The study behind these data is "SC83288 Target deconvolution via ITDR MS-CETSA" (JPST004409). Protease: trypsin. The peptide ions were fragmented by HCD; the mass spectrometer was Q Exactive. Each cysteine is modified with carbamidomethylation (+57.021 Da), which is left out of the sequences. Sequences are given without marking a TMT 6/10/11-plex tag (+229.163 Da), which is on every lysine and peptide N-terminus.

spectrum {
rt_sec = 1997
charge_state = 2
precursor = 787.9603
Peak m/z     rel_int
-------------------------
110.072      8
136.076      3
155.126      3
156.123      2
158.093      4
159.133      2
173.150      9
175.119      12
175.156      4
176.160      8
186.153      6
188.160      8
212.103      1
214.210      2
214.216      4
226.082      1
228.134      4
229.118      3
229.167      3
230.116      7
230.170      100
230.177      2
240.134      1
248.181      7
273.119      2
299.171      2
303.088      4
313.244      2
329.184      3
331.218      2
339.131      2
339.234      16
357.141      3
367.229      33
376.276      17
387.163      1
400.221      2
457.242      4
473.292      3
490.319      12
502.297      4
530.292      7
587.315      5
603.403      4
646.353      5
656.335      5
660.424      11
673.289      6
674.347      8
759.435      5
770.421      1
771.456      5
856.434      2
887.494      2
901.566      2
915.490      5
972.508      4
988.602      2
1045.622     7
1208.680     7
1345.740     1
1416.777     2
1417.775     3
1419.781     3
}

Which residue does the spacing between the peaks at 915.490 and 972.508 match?
The observed gap, 57.018, agrees with the residue mass of glycine (G), 57.021.

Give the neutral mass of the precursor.
Evaluating 2 × (m/z − 1.00728) gives 1573.906 Da.

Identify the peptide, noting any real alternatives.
{"HYGSLQGLNK": "99%"}

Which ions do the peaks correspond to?
immonium H = 110.072; immonium Y = 136.076; intact tag = 230.170; LQG internal = 299.171; SLQ internal = 329.184; a1 = 339.234; b1 = 367.229; y1 = 376.276; y2-NH3 = 473.292; y2 = 490.319; a2 = 502.297; b2 = 530.292; b3 = 587.315; y3 = 603.403; a4 = 646.353; b4-H2O = 656.335; y4 = 660.424; b4 = 674.347; y5-NH3 = 771.456; a6 = 887.494; y6 = 901.566; b6 = 915.490; b7 = 972.508; y7 = 988.602; y8 = 1045.622; y9 = 1208.680

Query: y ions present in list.
y1, y2, y3, y4, y6, y7, y8 and y9.

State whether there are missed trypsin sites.
It has none.

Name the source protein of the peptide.
Phosphoglycerate mutase (PF3D7_1120100, Q8IIG6), residues 91 to 100.